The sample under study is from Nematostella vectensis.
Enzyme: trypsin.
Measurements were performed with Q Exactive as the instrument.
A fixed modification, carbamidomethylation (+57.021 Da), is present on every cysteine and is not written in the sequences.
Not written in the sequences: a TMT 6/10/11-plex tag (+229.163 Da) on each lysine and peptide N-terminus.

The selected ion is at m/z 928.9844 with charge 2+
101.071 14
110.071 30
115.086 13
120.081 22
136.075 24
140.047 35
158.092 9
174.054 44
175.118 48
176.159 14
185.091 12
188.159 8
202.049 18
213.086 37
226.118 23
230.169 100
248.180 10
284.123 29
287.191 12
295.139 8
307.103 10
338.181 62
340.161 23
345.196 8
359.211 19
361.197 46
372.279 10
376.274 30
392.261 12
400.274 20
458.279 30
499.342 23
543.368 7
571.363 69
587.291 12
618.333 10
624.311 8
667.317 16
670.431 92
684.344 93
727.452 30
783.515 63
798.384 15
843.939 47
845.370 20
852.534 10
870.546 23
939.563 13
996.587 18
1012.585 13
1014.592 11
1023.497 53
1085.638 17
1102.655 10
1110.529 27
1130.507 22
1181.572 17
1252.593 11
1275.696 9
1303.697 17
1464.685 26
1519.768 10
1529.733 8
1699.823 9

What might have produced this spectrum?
{"GLVLDLGDTYQDYR": 0.99}

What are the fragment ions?
Q immonium at 101.071, Y immonium at 136.075, y1-NH3 at 158.092, y1 at 175.118, intact tag at 230.169, b1 at 287.191, y2 at 338.181, a2 at 372.279, b2 at 400.274, b3 at 499.342, b5 at 727.452, y6 at 845.370, b8 at 1012.585, y9 at 1130.507, b12 at 1519.768

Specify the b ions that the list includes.
b1, b2, b3, b5, b8 and b12.